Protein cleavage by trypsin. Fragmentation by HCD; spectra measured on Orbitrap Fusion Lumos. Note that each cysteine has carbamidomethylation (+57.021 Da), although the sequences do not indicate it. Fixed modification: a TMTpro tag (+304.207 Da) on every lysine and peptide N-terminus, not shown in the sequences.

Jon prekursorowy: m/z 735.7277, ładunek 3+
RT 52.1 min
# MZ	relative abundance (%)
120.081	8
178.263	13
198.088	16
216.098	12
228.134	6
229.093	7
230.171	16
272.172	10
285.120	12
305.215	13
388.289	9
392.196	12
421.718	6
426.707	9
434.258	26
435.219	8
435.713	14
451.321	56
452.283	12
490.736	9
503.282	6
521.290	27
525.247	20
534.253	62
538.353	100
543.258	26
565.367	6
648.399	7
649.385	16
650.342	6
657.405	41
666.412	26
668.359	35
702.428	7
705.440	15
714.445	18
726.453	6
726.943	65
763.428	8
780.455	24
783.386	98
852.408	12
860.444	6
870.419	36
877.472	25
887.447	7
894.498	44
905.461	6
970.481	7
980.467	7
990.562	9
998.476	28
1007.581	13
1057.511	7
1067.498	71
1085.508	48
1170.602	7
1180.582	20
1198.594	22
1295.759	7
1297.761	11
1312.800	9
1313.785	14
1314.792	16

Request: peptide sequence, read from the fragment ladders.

Precursor m/z 735.7277, charge 3+, neutral mass 2204.161 Da.

y series, reading in from the C-terminus, initial value water plus a proton (19.018):
y1 451.321: +432.303 = K(+304.21)
y2 538.353: +87.032 = S
y3 666.412: +128.059 = Q
y4 780.455: +114.043 = N
y5 894.498: +114.043 = N
y6 1007.581: +113.083 = L/I
Step from the last y ion to MH+: 1197.59 = a gap, not read here

b ions: N-terminus first, starting mass one proton (1.007):
b1 434.258: +433.251 = E with the terminal +304.21
b2 521.290: +87.032 = S
b3 668.359: +147.069 = F
b4 783.386: +115.027 = D
b5 870.419: +87.033 = S
b6 998.476: +128.057 = Q
b7 1085.508: +87.032 = S
b8 1198.594: +113.086 = L/I

The peptide matched here is ESFDSQSLINNQSK; its mass is calculated as 2204.157 Da. The mass differences alone cannot distinguish L from I.

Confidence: very strong
Fragment annotation:
120.08 imm F
198.09 internal-SQ-18
216.10 internal-SQ
228.13 internal-IN
229.09 internal-NN
305.22 tag ion
434.26 b1
451.32 y1
503.28 b2-18
521.29 b2
538.35 y2
648.40 y3-18
649.39 y3-17
650.34 b3-18
666.41 y3
668.36 b3
763.43 y4-17
780.46 y4
783.39 b4
852.41 b5-18
870.42 b5
877.47 y5-17
894.50 y5
970.48 a6
980.47 b6-18
990.56 y6-17
998.48 b6
1007.58 y6
1057.51 a7
1067.50 b7-18
1085.51 b7
1170.60 a8
1180.58 b8-18
1198.59 b8